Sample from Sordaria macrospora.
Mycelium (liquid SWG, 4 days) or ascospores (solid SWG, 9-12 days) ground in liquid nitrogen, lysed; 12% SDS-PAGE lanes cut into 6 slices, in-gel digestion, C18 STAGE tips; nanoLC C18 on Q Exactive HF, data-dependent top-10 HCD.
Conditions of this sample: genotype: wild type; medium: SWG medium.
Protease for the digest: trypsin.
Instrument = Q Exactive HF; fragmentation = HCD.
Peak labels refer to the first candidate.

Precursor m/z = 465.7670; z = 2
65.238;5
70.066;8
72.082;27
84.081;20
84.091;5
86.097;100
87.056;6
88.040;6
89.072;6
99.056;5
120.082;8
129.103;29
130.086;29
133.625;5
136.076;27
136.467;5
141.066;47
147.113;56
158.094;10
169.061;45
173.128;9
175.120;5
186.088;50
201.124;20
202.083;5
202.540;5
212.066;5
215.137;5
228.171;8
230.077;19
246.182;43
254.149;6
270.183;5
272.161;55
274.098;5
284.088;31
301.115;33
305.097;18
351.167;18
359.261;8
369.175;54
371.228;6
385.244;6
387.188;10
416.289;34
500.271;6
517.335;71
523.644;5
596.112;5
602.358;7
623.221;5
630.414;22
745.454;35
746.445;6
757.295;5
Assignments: 147.113 y1 +K | 246.182 y2 +V | 416.289 y4 +GL | 517.335 y5 +T | 630.414 y6 +L | 745.454 y7 +D | 186.088 b2 +AN | 301.115 b3 +D | 129.103 y1-H2O | 130.086 y1-NH3 | 228.171 y2-H2O | 169.061 b2-NH3 | 284.088 b3-NH3 | 158.094 a2 | 202.083 int ND-CO | 230.077 int ND | 254.149 int LTG-H2O | 270.183 int GLV | 272.161 int LTG | 371.228 int TGLV | 385.244 int LTGL | 387.188 int DLTG | 72.082 imm V | 84.081 imm K-NH3 | 86.097 imm L/I | 87.056 imm N | 88.040 imm D
Proposed peptide: ANDLTGLVK (0.99)
Mods: none
Chemical formula: C40H71N11O14
Calculated mass: 929.5182 Da
Error: +1.3 ppm
Taxon: Sordaria macrospora
Neutral mass: 929.519 Da
Stretches of unproven order: A1-N2, G6-L7